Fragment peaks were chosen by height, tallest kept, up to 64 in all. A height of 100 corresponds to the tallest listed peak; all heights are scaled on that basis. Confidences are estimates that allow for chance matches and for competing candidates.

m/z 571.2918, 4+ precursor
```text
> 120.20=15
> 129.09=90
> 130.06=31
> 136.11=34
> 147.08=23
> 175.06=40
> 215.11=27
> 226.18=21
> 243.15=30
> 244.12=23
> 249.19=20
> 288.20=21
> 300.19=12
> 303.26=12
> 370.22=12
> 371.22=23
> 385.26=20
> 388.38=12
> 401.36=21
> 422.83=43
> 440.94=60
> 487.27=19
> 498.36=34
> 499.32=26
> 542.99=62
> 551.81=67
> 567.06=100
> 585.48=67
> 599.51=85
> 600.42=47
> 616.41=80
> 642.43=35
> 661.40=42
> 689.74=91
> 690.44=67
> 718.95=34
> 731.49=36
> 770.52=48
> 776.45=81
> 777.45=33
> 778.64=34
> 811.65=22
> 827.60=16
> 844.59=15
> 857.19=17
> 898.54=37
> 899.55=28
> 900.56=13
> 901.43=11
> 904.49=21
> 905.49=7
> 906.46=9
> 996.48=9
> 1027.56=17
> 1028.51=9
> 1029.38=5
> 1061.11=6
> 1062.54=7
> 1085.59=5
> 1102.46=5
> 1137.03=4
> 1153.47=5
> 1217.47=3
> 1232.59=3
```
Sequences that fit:
  LRDLYDKFEEELGNRQEK 0.99
Chemical formula: C99H156N28O34
Mass error: +1.8 ppm
Cleavages seen: 10 of 17
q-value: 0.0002
From protein: Ribonuclease 3 (Drosha, Q5HZJ0)
Marked peaks: 567.06 (parent-H2O^4) | 689.74 (y11^2) | 129.09 (y1-H2O) | 776.45 (b6 or b12^2) | 616.41 (y10^2) | 551.81 (y9^2) | 422.83 (y7^2) | 661.40 (b5) | 731.49 (y6) | 498.36 (b4) | 136.11 (immonium Y) | 147.08 (y1) | 811.65 (y13^2) | 904.49 (b7) | 385.26 (b3) | 487.27 (y8^2) | 827.60 (y7-NH3) | 844.59 (y7) | 120.20 (immonium F) | 905.49 (b7 M+1) | 1102.46 (y9)

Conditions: organism=Mus musculus. The sample: strain: TX1072 female embryonic stem cell line or derived clone; material: embryonic stem cell nuclear extract; extract: anti-FLAG immunoprecipitation, on-bead digest. Proteins were subjected to digestion with trypsin. Mass spectrometer: Orbitrap Fusion. Fragmentation method: HCD. Fragments were measured at unit resolution, so match them within 0.5 m/z.